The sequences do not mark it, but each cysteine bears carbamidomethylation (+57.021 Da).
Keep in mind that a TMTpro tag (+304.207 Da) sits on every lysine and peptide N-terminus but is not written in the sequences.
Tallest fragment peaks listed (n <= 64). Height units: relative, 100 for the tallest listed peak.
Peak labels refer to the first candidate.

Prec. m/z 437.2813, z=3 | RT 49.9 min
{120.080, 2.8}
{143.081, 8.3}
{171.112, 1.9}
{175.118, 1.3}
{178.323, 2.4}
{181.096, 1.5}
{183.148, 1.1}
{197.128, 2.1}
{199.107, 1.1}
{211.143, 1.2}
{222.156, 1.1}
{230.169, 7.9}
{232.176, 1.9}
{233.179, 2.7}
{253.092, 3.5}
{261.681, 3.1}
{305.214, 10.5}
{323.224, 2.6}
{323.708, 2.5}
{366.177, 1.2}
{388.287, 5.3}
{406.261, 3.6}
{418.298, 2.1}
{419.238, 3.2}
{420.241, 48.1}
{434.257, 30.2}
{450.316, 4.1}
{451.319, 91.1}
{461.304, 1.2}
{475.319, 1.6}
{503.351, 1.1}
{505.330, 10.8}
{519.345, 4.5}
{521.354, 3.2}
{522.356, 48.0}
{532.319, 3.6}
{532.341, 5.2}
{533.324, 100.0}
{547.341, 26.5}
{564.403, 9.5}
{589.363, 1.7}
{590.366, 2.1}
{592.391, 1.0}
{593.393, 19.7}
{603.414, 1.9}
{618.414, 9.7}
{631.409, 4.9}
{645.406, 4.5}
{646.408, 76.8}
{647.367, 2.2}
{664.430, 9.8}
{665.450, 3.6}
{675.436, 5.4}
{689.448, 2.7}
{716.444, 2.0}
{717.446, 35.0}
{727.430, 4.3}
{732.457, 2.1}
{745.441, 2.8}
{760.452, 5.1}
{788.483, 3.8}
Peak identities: 451.319: y1, 522.356: y2, 261.681: y2^2+, 593.393: y3, 664.430: y4, 420.241: b1, 533.324: b2, 646.408: b3, 717.446: b4, 788.483: b5, 505.330: a2, 618.414: a3, 689.448: a4, 143.081: internal AA, 305.214: intact tag
Match: DIIAAAK [80%]; else DLLAAAK [20%]

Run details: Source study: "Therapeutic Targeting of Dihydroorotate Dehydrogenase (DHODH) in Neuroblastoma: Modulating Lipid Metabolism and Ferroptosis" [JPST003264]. Sample organism: Homo sapiens. The proteins underwent trypsin digestion. Fragmentation by HCD; spectra measured on Orbitrap Fusion Lumos.